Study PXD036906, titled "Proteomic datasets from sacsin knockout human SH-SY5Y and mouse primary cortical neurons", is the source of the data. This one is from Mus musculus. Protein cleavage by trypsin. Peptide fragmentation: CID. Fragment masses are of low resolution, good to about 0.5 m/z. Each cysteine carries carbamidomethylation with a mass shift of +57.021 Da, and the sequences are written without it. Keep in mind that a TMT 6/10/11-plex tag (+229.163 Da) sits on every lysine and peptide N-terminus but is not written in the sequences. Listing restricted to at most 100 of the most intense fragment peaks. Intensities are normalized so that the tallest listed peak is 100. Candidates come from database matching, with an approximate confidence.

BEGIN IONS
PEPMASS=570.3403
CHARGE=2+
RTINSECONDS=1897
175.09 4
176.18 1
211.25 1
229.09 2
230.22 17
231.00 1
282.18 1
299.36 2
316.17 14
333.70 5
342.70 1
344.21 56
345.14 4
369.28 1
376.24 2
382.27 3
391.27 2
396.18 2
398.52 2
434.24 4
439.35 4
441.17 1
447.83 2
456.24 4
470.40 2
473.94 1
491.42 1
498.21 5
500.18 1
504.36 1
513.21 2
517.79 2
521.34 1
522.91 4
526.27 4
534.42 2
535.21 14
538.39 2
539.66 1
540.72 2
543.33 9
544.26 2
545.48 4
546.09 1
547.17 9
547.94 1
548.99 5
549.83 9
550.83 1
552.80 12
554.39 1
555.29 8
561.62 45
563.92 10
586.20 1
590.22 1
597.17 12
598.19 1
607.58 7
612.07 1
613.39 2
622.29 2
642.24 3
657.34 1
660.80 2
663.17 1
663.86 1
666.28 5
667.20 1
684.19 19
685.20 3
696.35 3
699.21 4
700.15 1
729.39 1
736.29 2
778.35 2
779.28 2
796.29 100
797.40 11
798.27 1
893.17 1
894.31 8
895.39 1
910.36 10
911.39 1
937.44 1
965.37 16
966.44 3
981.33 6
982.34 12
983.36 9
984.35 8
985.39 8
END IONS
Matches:
  NPGVSPLAR (prob. 0.99)
Modified residues: only the fixed ones; Elemental formula: C47[13C]4H87N14[15N]O14; Precursor error: -0.1 ppm; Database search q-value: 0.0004; Source protein: TRPM8 channel-associated factor 1 (Tcaf1, Q8BNE1); Protein positions: 370-378; Protein's organism: Mus musculus; Order not fixed by the main ion series: P6-L7
Assigned peaks:
796.29 y(8)
344.21 b(1)
684.19 b(5)
965.37 b(8)
316.17 a(1)
597.17 b(4)
797.40 y(8) M+1
543.33 y(5)
894.31 b(7)
498.21 b(3)
666.28 b(5)-H2O
175.09 y(1)
456.24 y(4)
699.21 y(7)
685.20 b(5) M+1
966.44 b(8) M+1
642.24 y(6)
544.26 y(5) M+1
895.39 b(7) M+1
598.19 b(4) M+1
700.15 y(7) M+1